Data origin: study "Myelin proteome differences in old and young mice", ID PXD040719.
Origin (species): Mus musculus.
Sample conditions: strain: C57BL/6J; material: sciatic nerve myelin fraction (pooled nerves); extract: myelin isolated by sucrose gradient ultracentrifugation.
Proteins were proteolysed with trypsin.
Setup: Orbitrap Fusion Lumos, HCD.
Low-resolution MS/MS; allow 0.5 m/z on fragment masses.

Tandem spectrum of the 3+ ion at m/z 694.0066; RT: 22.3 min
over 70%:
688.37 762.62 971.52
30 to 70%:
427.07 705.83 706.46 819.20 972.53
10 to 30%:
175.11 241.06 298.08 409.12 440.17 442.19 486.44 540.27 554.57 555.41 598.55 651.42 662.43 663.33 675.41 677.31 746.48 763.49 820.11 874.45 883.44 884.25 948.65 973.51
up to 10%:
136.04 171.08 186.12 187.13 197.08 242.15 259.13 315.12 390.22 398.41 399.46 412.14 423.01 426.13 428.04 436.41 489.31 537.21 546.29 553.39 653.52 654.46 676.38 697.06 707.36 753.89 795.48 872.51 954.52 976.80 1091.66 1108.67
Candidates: {"QGEELLSQSHPQAGEVSQR": "almost certain"}
PTMs: none | Monoisotopic mass: 2078.9981 Da | Precursor mass error: -0.1 ppm | Share of listed intensity explained: 52% | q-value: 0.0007 | Protein: Spectrin beta, non-erythrocytic 5 (Sptbn5, A0A571BF02) | Protein positions: 2241-2259 | Taxon: Mus musculus | Residues the ladder does not order: G14-E15, S17-Q18
Ion assignments: y1 = 175.11, b2 = 186.12, b3 = 315.12, y3 = 390.22, b4-H2O = 426.13, y12^3+ = 442.19, y9^2+ = 486.44, y4 = 489.31, b5-NH3 = 540.27, y11^2+ = 598.55, y12^2+ = 662.43, y6 = 675.41, prec-H2O^3+ = 688.37, y13-H2O^2+ = 697.06, y13^2+ = 705.83, y7 = 746.48, y14^2+ = 762.62, y15^2+ = 819.20, y8 = 874.45, y16^2+ = 883.44, b9-H2O or y9-NH3 = 954.52, y9 = 971.52, y18^2+ = 976.80, y10 = 1108.67